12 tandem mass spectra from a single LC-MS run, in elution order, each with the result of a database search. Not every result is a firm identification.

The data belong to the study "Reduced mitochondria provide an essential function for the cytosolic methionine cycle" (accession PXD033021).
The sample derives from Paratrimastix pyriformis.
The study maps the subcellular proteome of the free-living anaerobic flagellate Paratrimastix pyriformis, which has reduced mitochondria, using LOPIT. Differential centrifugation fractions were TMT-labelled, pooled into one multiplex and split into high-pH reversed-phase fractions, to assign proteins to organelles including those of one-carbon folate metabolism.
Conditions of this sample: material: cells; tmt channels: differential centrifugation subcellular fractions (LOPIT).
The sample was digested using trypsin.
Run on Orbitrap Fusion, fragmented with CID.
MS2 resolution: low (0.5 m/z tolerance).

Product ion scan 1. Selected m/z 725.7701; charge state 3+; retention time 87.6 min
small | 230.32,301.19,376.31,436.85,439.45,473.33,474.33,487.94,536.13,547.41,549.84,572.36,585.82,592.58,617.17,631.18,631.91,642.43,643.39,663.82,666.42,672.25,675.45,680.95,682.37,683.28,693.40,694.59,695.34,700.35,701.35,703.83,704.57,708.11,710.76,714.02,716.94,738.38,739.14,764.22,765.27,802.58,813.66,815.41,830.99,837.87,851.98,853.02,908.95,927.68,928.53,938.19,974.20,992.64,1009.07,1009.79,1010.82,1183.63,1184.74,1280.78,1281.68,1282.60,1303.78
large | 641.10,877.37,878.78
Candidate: [TMT6plex]-ATIK[TMT6plex]PQ[Deamidated]YVDQVPK[TMT6plex]
Confidence: 95%
Precursor error: -1.6 ppm
Protein: ATP-binding cassette sub-family E member 1 (PAPYR_11696, A0ABQ8U5P2)
Interpreted peaks: 878.78 = y11-H2O^2 | 473.33 = y2 | 851.98 = b11^2 | 802.58 = b10^2 | 738.38 = b9^2 | 680.95 = b8^2 | 549.84 = b6^2 | 700.35 = y4 | 436.85 = b4^2 | 701.35 = y4 iso1 | 474.33 = y2 iso1

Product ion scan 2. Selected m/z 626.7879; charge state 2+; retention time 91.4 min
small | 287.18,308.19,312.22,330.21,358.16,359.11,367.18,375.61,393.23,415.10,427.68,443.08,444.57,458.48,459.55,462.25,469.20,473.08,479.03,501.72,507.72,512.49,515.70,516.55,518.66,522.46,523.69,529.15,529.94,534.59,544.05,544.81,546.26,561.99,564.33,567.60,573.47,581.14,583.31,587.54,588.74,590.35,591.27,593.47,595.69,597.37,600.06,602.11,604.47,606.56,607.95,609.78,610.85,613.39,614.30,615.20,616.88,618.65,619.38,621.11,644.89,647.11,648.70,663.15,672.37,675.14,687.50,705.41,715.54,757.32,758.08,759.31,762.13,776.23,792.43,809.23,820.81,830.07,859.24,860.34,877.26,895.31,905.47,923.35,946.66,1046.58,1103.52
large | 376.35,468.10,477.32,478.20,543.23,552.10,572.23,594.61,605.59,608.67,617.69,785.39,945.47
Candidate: [TMT6plex]-GAGPC[Carbamidomethyl]LC[Carbamidomethyl]TGM
Confidence: 99%
Precursor error: -0.0 ppm
Protein: Narbonolide/10-deoxymethynolide synthase PikA1 (PAPYR_8948, A0ABQ8U9J5)
Interpreted peaks: 617.69 = prec-H2O^2 | 785.39 = b6 | 468.10 = y4 | 945.47 = b7 | 308.19 = y3 | 672.37 = b5 | 895.31 = y8 | 581.14 = y5 | 1046.58 = b8 | 358.16 = b2 | 415.10 = b3 | 469.20 = y4 iso1 | 1103.52 = b9 | 946.66 = b7 iso1 | 330.21 = a2 | 287.18 = b1

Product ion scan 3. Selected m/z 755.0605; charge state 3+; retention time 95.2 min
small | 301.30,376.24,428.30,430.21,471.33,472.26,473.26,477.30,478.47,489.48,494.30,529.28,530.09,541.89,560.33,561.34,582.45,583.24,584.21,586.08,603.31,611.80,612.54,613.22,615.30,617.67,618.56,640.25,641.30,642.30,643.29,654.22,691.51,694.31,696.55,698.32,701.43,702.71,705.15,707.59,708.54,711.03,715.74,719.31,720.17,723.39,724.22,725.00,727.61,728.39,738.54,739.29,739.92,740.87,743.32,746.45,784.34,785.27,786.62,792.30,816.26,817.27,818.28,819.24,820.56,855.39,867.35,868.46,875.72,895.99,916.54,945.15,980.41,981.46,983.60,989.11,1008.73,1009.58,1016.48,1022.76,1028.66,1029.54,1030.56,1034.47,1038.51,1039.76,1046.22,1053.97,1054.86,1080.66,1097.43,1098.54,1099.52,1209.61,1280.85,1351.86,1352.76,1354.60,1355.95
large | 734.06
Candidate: [TMT6plex]-Q[Deamidated]MIVDVIHGGQAC[Carbamidomethyl]M[Oxidation]TK[TMT6plex]
Confidence: 70%
Could also be: [TMT6plex]-QMIVDVIHGGQ[Deamidated]AC[Carbamidomethyl]M[Oxidation]TK[TMT6plex] (15%)
The site of the modification is ambiguous.
Protein: 40S ribosomal protein S24 (PAPYR_10156, A0ABQ8UAR0)
Interpreted peaks (best match): 705.15 = b11^2 | 617.67 = y9^2 | 817.27 = b5 | 1029.54 = b7 | 784.34 = y4 | 916.54 = b6 | 855.39 = y5 | 1030.56 = b7 iso1 | 1097.43 = y8 | 376.24 = y1 | 818.28 = b5 iso1 | 477.30 = y2 | 785.27 = y4 iso1 | 603.31 = b3 | 983.60 = y6

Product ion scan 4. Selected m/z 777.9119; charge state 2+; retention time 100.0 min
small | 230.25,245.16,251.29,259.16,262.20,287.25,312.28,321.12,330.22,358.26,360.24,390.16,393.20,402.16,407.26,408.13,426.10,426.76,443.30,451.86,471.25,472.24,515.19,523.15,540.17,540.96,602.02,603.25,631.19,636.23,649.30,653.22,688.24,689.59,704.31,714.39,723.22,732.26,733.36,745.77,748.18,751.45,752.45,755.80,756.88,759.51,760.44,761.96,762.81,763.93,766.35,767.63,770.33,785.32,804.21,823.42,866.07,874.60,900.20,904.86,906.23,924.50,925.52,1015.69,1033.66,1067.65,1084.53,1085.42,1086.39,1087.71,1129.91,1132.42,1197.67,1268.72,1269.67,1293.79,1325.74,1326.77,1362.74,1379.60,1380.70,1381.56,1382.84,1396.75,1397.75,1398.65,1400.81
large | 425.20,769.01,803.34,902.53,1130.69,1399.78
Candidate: [TMT6plex]-GALC[Carbamidomethyl]TAVLDYSR
Confidence: 99%
Precursor error: +1.1 ppm
Protein: Acetyl-CoA synthetase (PAPYR_1269, A0ABQ8UX06)
Interpreted peaks: 1130.69 = b9 | 425.20 = y3 | 902.53 = b7 | 769.01 = prec-H2O^2 | 803.34 = b6 | 1015.69 = b8 | 1084.53 = y9 | 732.26 = b5 | 471.25 = b3 | 358.26 = b2 | 1197.67 = y10 | 631.19 = b4 | 823.42 = y7 | 924.50 = y8 | 540.17 = y4 | 653.22 = y5 | 752.45 = y6 | 287.25 = b1 | 1293.79 = b10 | 330.22 = a2 | 1268.72 = y11 | 408.13 = y3-NH3 | 407.26 = y3-H2O | 636.23 = y5-NH3 | 426.10 = y3 iso1 | 1380.70 = b11 | 443.30 = a3 | 714.39 = b5-H2O | 874.60 = a7 | 523.15 = y4-NH3 | 603.25 = a4 | 472.24 = b3 iso1 | 704.31 = a5 | 1085.42 = y9 iso1 | 804.21 = b6 iso1 | 925.52 = y8 iso1 | 1381.56 = b11 iso1 | 733.36 = b5 iso1 | 1269.67 = y11 iso1

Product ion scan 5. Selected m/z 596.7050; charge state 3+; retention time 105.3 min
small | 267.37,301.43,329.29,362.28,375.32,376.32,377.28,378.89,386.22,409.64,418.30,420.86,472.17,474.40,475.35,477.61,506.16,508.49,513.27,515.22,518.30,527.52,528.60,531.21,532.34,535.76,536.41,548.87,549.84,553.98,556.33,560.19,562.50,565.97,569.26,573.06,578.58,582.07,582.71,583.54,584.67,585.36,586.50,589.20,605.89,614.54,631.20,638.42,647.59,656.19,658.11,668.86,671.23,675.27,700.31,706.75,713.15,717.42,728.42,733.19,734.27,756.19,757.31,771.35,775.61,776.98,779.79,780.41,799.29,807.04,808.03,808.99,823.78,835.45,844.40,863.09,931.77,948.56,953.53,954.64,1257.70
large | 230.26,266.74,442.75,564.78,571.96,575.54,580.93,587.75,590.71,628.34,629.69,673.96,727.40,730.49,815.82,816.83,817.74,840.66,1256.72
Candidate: [TMT6plex]-VIADVLITSDK[TMT6plex]R
Confidence: 99%
Precursor error: +0.5 ppm
Protein: Lactate dehydrogenase (PAPYR_7734, A0ABQ8UGB2)
Interpreted peaks: 266.74 = y2^2 | 580.93 = y8^2 | 628.34 = b4 | 730.49 = y11^2 | 590.71 = prec-H2O^3 | 840.66 = b6 | 1256.72 = b10 | 727.40 = b5 | 673.96 = y10^2 | 532.34 = y2 | 329.29 = b1 | 1257.70 = b10 iso1 | 562.50 = b9-H2O^2 | 953.53 = b7 | 835.45 = y5 | 717.42 = y4-NH3 | 728.42 = b5 iso1 | 948.56 = y6 | 513.27 = b3 | 954.64 = b7 iso1 | 638.42 = y9^2

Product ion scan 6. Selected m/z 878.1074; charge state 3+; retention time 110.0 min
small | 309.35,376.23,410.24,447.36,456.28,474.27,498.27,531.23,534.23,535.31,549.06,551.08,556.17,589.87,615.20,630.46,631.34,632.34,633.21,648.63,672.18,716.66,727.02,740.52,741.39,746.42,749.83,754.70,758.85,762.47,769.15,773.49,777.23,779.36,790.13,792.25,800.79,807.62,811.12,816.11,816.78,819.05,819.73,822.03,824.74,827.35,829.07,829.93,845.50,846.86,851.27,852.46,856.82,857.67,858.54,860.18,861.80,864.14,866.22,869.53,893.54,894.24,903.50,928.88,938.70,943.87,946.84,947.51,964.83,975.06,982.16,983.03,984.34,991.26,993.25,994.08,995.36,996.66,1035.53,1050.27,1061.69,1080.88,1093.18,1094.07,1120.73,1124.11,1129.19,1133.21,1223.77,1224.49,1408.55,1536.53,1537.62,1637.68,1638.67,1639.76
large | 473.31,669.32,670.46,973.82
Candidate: [TMT6plex]-FGLNEDEEDEETPASAPVPK[TMT6plex]
Confidence: 90%
Precursor error: +1.8 ppm
Protein: Nuclear pore complex protein Nup98-Nup96 (PAPYR_6845, A0ABQ8ULG2)
Interpreted peaks: 669.32 = y4 | 973.82 = b16-H2O^2 | 670.46 = y4 iso1 | 473.31 = y2 | 819.73 = b12^2 | 498.27 = y8^2 | 1637.68 = b12 | 1536.53 = b11 | 995.36 = y8 | 903.50 = b14^2 | 894.24 = b14-H2O^2 | 790.13 = b5 | 474.27 = y2 iso1 | 946.84 = b15^2 | 740.52 = y5 | 376.23 = y1 | 827.35 = y6 | 1537.62 = b11 iso1

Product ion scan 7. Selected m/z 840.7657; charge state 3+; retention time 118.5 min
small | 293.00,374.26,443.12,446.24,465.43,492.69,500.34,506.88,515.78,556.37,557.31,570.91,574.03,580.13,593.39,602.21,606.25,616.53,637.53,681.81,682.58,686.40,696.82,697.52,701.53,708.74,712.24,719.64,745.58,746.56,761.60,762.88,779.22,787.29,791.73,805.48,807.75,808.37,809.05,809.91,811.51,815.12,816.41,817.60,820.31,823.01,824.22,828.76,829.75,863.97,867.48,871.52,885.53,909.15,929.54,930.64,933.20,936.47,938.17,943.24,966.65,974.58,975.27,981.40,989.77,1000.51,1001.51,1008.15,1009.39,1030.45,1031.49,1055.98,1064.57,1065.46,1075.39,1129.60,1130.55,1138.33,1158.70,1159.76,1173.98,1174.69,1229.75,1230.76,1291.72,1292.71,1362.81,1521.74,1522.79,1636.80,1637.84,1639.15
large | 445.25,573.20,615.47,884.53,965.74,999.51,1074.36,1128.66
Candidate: [TMT6plex]-VN[Deamidated]GTVDLTQAYEDPTLQAQAR
Confidence: 90%
Precursor error: +1.8 ppm
Protein: Peptide-N-asparagine amidase (PAPYR_2577, A0ABQ8UPM8)
Interpreted peaks: 615.47 = b10^2 | 884.53 = y8 | 999.51 = y9 | 965.74 = b16-H2O^2 | 1128.66 = y10 | 573.20 = y5 | 1074.36 = b18^2 | 445.25 = y4 | 1000.51 = y9 iso1 | 696.82 = b11^2 | 515.78 = b8^2 | 761.60 = b12^2 | 929.54 = b7 | 885.53 = y8 iso1 | 1229.75 = b10 | 1636.80 = b13 | 1129.60 = y10 iso1 | 1173.98 = b20^2 | 1291.72 = y11 | 580.13 = b9^2 | 701.53 = b5 | 686.40 = y6 | 930.64 = b7 iso1 | 1637.84 = b13 iso1 | 1292.71 = y11 iso1 | 1158.70 = b9 | 374.26 = y3 | 974.58 = b16^2 | 816.41 = b6 | 446.24 = y4 iso1 | 574.03 = y5 iso1 | 1362.81 = y12 | 1521.74 = b12 | 681.81 = y12^2

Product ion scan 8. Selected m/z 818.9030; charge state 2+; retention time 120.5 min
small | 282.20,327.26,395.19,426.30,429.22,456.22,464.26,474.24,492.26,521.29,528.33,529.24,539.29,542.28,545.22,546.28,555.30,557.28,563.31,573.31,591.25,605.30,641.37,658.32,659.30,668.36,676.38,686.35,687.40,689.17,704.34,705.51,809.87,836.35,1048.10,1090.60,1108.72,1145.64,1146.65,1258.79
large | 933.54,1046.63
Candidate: FSGSIVLPFC[Carbamidomethyl]PC[Carbamidomethyl]PR
Confidence: 99%
Precursor error: +0.8 ppm
Protein: 60S ribosomal protein L10a (PAPYR_5675, A0ABQ8UKK6)
Interpreted peaks: 933.54 = y7 | 1046.63 = y8 | 1145.64 = y9 | 686.35 = b7-H2O | 704.34 = b7 | 591.25 = b6 | 529.24 = y4 | 676.38 = a7 | 474.24 = b5-H2O | 689.17 = y5 | 1108.72 = b10 | 492.26 = b5 | 563.31 = a6 | 809.87 = prec-H2O^2 | 705.51 = b7 iso1 | 1146.65 = y9 iso1 | 687.40 = b7-H2O iso1

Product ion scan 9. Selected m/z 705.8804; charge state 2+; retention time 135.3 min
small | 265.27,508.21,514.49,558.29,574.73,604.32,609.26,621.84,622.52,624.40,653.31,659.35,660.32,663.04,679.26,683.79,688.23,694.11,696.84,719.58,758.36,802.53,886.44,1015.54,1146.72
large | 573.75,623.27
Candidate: [TMT6plex]-GTAVTVQEMVF
Confidence: 90%
Precursor error: +2.5 ppm
Protein: Pyruvate, phosphate dikinase (PPDK, A0SNX6)
Interpreted peaks: 508.21 = y4-NH3 | 758.36 = b6 | 1146.72 = b9 | 653.31 = y5 | 558.29 = b4 | 1015.54 = b8 | 696.84 = prec-H2O^2 | 886.44 = b7 | 659.35 = b5

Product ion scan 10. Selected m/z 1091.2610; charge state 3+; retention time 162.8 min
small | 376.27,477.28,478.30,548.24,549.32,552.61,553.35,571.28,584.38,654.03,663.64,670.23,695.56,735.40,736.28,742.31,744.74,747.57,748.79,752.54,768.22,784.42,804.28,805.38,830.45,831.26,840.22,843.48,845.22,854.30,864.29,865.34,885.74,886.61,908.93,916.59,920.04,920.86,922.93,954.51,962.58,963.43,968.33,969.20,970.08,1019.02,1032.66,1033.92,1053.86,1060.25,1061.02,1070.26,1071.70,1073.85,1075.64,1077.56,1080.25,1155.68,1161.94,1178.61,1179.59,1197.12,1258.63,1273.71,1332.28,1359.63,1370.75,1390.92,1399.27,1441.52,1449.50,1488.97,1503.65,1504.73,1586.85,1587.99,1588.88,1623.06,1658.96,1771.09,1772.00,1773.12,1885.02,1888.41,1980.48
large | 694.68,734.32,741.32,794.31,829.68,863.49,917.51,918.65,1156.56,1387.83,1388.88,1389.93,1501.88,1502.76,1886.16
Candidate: [TMT6plex]-VLAAYGLPGGQ[Deamidated]TEVALNPEQAVEWATK[TMT6plex]
Confidence: 90%
Precursor error: +2.1 ppm
Protein: Acetyl-CoA synthetase (PAPYR_1269, A0ABQ8UX06)
Interpreted peaks: 917.51 = b7 | 1387.83 = y10 | 829.68 = b15^2 | 1501.88 = y11 | 794.31 = b14^2 | 694.68 = y10^2 | 863.49 = y5 | 734.32 = y4 | 548.24 = y3 | 376.27 = y1 | 747.57 = b5 | 1771.09 = b16 | 1772.00 = b16 iso1 | 477.28 = y2 | 804.28 = b6 | 962.58 = y6 | 1273.71 = y9-NH3 | 584.38 = b4 | 744.74 = b13^2 | 1586.85 = b14 | 843.48 = y13^2 | 1071.70 = b9 | 1155.68 = b21^2 | 1885.02 = b17 | 1370.75 = y10-NH3 | 805.38 = b6 iso1

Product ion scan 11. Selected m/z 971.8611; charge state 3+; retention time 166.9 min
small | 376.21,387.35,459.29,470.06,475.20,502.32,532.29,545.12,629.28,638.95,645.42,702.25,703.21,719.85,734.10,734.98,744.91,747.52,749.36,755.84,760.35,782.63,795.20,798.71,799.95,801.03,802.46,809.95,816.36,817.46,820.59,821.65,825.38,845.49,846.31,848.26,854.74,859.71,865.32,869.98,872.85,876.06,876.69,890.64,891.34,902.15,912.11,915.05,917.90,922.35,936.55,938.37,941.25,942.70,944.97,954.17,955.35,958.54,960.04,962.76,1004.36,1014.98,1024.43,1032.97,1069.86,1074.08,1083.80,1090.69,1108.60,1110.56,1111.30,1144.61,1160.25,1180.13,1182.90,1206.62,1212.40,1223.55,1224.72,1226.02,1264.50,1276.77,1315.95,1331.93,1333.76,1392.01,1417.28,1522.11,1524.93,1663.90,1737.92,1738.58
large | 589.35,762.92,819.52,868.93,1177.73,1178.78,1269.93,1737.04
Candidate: [TMT6plex]-SVQ[Deamidated]DLYTADPFGLVPYANSLGVK[TMT6plex]
Confidence: 90%
Precursor error: +1.3 ppm
Protein: G domain-containing protein (PAPYR_382, A0ABQ8UYD6)
Interpreted peaks: 1177.73 = y9 | 819.52 = b13^2 | 868.93 = b14^2 | 589.35 = y9^2 | 1269.93 = b22^2 | 762.92 = b12^2 | 1737.04 = b14 | 1178.78 = y9 iso1 | 936.55 = b6 | 376.21 = y1 | 1223.55 = b9 | 917.90 = b15^2 | 1182.90 = b20-H2O^2 | 1276.77 = y10 | 1108.60 = b8 | 532.29 = y3 | 1737.92 = b14 iso1 | 1224.72 = b9 iso1 | 645.42 = y4 | 1206.62 = b9-NH3 | 1524.93 = b12

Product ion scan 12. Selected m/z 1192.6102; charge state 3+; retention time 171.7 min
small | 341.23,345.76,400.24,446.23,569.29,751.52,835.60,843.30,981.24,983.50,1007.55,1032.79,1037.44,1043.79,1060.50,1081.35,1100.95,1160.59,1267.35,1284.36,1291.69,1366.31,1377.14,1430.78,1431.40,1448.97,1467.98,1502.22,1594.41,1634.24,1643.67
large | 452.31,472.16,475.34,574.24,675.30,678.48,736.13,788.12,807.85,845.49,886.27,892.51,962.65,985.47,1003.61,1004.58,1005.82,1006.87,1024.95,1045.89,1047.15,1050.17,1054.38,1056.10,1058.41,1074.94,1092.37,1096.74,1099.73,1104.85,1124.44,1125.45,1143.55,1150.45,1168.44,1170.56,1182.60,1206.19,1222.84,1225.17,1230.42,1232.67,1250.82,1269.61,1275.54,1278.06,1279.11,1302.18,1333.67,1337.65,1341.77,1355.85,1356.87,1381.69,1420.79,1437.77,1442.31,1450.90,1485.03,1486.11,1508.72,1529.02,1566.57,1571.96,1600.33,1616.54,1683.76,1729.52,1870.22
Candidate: [TMT6plex]-EIVVEDC[Carbamidomethyl]PALEWLNLSGSGSWGTGITQTAVR via the M+1 peak
Confidence: 85%
Protein: F-box domain-containing protein (PAPYR_993, A0ABQ8UTB3)
Interpreted peaks: 1356.87 = b23-H2O^2 | 1485.03 = b11 | 675.30 = y6 | 1003.61 = y10 | 1486.11 = b11 iso1 | 845.49 = y8 | 1355.85 = b10 | 1420.79 = y14 | 574.24 = y5 | 1450.90 = b25^2 | 1150.45 = b19^2 | 472.16 = b2 | 1333.67 = y13 | 446.23 = y4